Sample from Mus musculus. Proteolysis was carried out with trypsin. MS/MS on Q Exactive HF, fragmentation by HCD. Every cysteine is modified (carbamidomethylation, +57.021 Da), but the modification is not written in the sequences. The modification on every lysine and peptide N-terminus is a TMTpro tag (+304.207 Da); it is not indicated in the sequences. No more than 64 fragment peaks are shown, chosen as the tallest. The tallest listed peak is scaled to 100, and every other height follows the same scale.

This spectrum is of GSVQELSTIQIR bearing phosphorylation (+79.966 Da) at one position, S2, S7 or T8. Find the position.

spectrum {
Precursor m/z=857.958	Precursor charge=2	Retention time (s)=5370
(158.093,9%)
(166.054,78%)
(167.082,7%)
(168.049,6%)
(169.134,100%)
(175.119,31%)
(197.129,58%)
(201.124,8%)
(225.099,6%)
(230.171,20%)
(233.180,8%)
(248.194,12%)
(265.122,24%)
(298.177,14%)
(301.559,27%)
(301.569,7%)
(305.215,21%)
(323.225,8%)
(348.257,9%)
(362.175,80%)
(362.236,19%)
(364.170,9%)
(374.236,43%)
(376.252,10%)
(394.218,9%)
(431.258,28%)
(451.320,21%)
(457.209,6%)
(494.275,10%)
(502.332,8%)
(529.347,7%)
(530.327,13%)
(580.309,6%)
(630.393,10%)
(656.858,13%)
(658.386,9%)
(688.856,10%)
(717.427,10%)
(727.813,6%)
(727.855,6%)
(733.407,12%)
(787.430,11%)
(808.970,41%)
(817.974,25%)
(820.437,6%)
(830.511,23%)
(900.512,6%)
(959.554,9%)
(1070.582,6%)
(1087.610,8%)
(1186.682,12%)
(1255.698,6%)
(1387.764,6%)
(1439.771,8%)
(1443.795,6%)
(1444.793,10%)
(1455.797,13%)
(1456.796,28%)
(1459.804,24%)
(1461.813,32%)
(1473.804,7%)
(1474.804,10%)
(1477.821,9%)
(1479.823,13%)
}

Assigned site S2: GS[+79.9663]VQELSTIQIR. For y6 at 717.427, y7 at 830.511 and y10 at 1186.682, S2 gives a match and placement on S7 gives none. The ions y5 at 630.393, y7 at 830.511 and y10 at 1186.682 fit S2 and not T8.

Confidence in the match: high
Matched peaks:
y1: 175.12
y4: 529.35
y5: 630.39
y6: 717.43
y7: 830.51
y8: 959.55
y9: 1087.61
y10: 1186.68
b1: 362.24
y1-NH3: 158.09
y9-NH3: 1070.58
y11-H3PO4: 1255.70
b2-H3PO4: 431.26
b3-H3PO4: 530.33
b4-H3PO4: 658.39
b5-H3PO4: 787.43
b6-H3PO4: 900.51
precursor-H3PO4++: 808.97
whole tag: 305.22